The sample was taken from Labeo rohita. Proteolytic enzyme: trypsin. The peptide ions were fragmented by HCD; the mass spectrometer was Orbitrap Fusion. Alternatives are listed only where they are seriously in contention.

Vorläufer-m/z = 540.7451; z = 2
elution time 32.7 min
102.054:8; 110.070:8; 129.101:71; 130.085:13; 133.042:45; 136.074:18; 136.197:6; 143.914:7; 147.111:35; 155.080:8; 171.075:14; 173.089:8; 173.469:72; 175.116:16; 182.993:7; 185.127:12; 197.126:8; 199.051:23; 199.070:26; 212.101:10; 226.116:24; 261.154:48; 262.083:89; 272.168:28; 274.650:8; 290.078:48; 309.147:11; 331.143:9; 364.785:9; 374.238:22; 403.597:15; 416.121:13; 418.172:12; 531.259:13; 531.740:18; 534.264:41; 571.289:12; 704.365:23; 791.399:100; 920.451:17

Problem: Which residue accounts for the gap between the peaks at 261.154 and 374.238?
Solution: The interval measures 113.084 and matches leucine or isoleucine (L/I), residue mass 113.084.

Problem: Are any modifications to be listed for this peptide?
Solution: Yes, namely carbamidomethylation on C1 and carbamidomethylation on C6.

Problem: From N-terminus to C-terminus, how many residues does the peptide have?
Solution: Its length is 9 residues.

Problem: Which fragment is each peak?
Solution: 147.111 y1+ +K; 261.154 y2+ +N; 374.238 y3+ +I; 534.264 y4+ +C(cam); 704.365 y6+ +GI; 791.399 y7+ +S; 920.451 y8+ +E; 290.078 b2+ +C(cam)E; 129.101 y1-H2O+; 130.085 y1-NH3+; 416.121 b4-H2O+; 133.042 a1+; 262.083 a2+; 531.740 p-H2O++; 331.143 internal-GIC(cam); 418.172 internal-SGIC(cam); 102.054 Imm-E

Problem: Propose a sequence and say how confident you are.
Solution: C(cam)ESGIC(cam)INK (prob. 0.99)

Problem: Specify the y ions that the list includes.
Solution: y1, y2, y3, y4, y6, y7 and y8.

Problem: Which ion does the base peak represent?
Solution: The signal at m/z 791.399 corresponds to y7+, namely the last 7 residues (SGICINK), charge 1+.

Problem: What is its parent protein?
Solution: Complement component C9 (A0A0D3MJA5), residues 110 to 118 (shared; other genes: 2).